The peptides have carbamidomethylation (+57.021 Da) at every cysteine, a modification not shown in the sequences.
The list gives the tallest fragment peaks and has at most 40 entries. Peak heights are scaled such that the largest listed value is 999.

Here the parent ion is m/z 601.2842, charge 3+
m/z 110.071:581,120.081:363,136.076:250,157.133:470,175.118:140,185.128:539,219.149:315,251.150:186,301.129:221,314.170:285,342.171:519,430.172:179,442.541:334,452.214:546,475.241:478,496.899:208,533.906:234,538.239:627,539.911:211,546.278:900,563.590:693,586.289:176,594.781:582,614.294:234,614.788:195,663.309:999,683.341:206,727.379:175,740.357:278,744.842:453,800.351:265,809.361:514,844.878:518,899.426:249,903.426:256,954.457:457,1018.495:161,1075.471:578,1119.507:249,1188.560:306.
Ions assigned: 110.071 = immonium H | 136.076 = immonium Y | 157.133 = a2 | 175.118 = y1 | 185.128 = b2 | 251.150 = int(HL) | 301.129 = int(YH) | 314.170 = b3 | 342.171 = y5++ | 430.172 = int(EYH) | 452.214 = y7++ | 475.241 = y3 | 496.899 = y12+++ | 538.239 = y9++ | 539.911 = y13+++ | 546.278 = y4 | 563.590 = y14+++ | 586.289 = a5 | 594.781 = y10++ | 614.294 = b5 | 663.309 = y11++ | 683.341 = y5 | 727.379 = b6 | 740.357 = y6 | 744.842 = y12++ | 800.351 = y13-H2O++ | 809.361 = y13++ | 844.878 = y14++ | 899.426 = b8 | 903.426 = y7 | 1075.471 = y9 | 1119.507 = b10 | 1188.560 = y10
Likeliest peptide: LAEYHLGDYGHAWNR
ID confidence: 99%
Precursor error: -1.4 ppm
Share of listed intensity explained: 86%
Observed mass: 1800.831 Da
Stretches of unproven order: G7-D8, W13-N14

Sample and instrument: The sample: run type: standard; material: synthetic tryptic peptide pool. Spectra were acquired by HCD fragmentation; the instrument was Orbitrap Fusion ETD. These are synthetic peptides, not a digest.